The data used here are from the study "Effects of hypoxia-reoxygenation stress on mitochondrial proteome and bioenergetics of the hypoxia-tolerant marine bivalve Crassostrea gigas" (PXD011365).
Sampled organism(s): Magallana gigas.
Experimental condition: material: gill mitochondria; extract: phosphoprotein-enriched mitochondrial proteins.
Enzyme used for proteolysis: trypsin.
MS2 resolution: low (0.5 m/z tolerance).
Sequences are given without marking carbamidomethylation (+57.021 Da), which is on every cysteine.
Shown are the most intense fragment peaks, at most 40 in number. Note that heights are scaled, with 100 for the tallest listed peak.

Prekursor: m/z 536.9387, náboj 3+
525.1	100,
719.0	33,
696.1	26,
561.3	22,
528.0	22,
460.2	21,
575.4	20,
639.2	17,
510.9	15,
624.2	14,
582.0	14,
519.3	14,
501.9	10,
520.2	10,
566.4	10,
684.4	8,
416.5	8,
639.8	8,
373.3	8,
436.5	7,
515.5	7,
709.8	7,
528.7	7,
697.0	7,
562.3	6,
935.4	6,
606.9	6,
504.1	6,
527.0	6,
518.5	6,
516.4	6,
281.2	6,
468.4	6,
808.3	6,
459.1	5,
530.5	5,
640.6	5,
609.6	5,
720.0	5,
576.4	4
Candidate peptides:
1) TAFSHYLDITSTPR	high
Modified residues: none
Formula: C72H109N19O23
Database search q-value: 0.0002
Measured neutral mass: 1607.794 Da
Fragment annotation: {"373.3": "y3", "460.2": "y4", "561.3": "y5", "281.2": "y5(2+)", "719.0": "y12(2+)", "935.4": "b8", "468.4": "b8(2+)", "525.1": "b9(2+)", "575.4": "b10(2+)", "566.4": "b10-H2O(2+)", "562.3": "y5+i"}